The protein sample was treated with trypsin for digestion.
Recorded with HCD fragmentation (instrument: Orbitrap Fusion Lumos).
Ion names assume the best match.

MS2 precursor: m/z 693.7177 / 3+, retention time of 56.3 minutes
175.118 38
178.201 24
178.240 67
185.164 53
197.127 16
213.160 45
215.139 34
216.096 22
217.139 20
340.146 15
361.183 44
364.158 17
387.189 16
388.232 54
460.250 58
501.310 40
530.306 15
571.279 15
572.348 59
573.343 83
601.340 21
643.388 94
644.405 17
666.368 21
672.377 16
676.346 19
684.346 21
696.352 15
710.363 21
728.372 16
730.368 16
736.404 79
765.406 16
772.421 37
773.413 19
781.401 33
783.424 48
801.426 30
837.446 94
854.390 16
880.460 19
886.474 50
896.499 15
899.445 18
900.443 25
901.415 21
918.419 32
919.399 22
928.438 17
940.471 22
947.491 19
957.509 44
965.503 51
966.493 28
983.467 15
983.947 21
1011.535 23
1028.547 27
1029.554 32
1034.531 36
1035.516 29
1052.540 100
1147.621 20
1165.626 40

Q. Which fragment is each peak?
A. y1 +R 175.118, y3 +GE 361.183, y4 +V 460.250, y5 +L 573.343, y6 +Y 736.404, y7 +T 837.446, y8 +Q 965.503, y9 +S 1052.540, y10 +L 1165.626, b2 +VL 213.160, b8 801.426, y8-H2O 947.491, y9-H2O 1034.531, y9-NH3 1035.516, y10-H2O 1147.621, y12-H2O²⁺ 666.368, b8-H2O 783.424, b9-H2O 896.499, a2 185.164, internal LT-H2O 197.127, internal LT 215.139, internal SQ 216.096, internal LDSA 387.189

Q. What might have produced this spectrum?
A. VLTTLDSALLSQTYLVGER
How sure: 0.99

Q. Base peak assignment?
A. For m/z 1052.540, the assignment is y9: the last 9 residues (SQTYLVGER), charge 1+.